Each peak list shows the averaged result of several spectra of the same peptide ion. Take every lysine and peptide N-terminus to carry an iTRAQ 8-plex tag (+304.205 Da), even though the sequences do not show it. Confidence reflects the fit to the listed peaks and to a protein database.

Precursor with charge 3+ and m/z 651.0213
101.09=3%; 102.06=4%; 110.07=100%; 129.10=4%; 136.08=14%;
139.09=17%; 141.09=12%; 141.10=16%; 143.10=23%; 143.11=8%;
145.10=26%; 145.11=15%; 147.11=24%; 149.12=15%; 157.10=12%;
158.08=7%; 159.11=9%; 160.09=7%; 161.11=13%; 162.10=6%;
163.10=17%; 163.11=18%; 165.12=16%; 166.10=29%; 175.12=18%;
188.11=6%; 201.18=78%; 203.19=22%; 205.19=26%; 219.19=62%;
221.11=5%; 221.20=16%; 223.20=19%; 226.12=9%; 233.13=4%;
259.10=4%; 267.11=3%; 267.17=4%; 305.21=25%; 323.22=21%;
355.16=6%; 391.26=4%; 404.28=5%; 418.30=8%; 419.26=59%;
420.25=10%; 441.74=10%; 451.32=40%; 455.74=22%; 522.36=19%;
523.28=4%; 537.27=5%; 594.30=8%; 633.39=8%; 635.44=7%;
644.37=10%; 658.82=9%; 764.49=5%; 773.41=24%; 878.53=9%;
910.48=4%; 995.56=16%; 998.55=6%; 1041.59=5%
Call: NPQEHYNELAK
Reliability: 99%
Molecular formula: C72[13C]14H135N23[15N]2O26; Intensity explained: 37%; Cleavages seen: 9 of 10; Species: Escherichia coli; Order taken from the database: P2-Q3
Peak assignments: 451.32 -> y1 +K, 522.36 -> y2 +A, 635.44 -> y3 +L, 764.49 -> y4 +E, 878.53 -> y5 +N, 1041.59 -> y6 +Y, 419.26 -> b1 +N, 644.37 -> b3 +PQ, 773.41 -> b4 +E, 910.48 -> b5 +H, 455.74 -> b5 2+, 537.27 -> b6 2+ +Y, 594.30 -> b7 2+ +N, 658.82 -> b8 2+ +E, 391.26 -> a1, 355.16 -> int(PQE), 102.06 -> imm. E, 110.07 -> imm. H, 136.08 -> imm. Y, 305.21 -> intact tag, 420.25 -> b1 iso1

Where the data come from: organism=Escherichia coli. Note that fragmentation was by HCD.